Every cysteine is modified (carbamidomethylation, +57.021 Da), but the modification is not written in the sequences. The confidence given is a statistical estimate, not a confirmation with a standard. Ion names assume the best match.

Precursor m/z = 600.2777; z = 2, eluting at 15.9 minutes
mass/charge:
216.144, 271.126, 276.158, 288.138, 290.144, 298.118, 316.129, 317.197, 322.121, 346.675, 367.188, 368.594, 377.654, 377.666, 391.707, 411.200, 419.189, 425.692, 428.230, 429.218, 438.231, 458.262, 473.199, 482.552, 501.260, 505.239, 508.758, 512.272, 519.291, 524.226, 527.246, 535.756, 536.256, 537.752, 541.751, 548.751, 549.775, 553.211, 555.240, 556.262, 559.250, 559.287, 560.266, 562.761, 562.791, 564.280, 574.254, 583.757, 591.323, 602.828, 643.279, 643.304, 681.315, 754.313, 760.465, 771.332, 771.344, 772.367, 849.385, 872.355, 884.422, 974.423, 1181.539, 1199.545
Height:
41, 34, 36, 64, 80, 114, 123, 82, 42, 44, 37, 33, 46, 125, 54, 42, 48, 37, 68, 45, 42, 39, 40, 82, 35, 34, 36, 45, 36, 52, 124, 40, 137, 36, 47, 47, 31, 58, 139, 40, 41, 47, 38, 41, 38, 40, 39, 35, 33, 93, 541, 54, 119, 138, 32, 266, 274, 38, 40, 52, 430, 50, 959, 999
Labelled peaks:
ion	m/z
a2	288.138
y2	290.144
b2-H2O	298.118
b2	316.129
y6-NH3²⁺	377.654
b3-H2O	411.200
y3	419.189
int. WLQ	428.230
b3	429.218
y8-NH3²⁺	527.246
y8²⁺	535.756
y5	643.279
y6-NH3	754.313
y6	771.344
y7	884.422
prec	1199.545
Best hit: EWLQSHEDR
Probability correct: 99%
Also possible: none in contention
PTMs: none | Intensity explained: 47% | Bond coverage: 6 of 8 | Protein: Succinate dehydrogenase iron-sulfur subunit (sdhB, Q57AZ5) | Location: 153-161 | Protein's organism: Brucella abortus | Residues the ladder does not order: S5-H6, D8-R9

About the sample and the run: This sample is of Brucella abortus origin. Recorded for this sample: material: cell lysate; extract: Strep-tag affinity pull-down of MpcA (MagStrep XT beads). The digestion used trypsin. Spectra from timsTOF Pro.